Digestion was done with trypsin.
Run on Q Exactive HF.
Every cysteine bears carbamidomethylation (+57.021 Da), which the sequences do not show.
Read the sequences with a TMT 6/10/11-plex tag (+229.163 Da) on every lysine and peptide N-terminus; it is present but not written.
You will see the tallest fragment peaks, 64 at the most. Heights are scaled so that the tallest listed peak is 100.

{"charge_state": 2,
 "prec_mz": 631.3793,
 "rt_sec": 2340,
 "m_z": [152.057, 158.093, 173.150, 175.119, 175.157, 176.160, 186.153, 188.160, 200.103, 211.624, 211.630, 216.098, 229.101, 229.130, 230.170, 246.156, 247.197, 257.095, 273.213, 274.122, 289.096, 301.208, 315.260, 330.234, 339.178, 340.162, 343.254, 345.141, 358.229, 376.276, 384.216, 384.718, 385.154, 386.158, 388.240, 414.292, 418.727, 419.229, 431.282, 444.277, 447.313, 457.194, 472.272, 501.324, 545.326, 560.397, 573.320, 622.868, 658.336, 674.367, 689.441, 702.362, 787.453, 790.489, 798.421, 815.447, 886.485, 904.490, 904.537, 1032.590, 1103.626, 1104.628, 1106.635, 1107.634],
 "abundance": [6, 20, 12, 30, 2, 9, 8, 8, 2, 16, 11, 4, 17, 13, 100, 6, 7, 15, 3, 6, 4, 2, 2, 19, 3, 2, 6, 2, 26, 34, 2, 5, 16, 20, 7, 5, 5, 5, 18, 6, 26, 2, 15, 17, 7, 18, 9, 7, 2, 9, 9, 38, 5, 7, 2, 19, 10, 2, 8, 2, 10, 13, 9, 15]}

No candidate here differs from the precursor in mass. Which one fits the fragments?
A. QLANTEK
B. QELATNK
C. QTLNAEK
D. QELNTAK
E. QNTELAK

E fits best.

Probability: 99%
Explained peaks:
376.276 y1
447.313 y2
560.397 y3
689.441 y4
790.489 y5
904.537 y6
358.229 b1
472.272 b2
573.320 b3
702.362 b4
815.447 b5
886.485 b6
798.421 b5-NH3
330.234 a1
444.277 a2
545.326 a3
674.367 a4
787.453 a5
622.868 precursor-NH3(2+)
345.141 internal-NTE
230.170 tag ion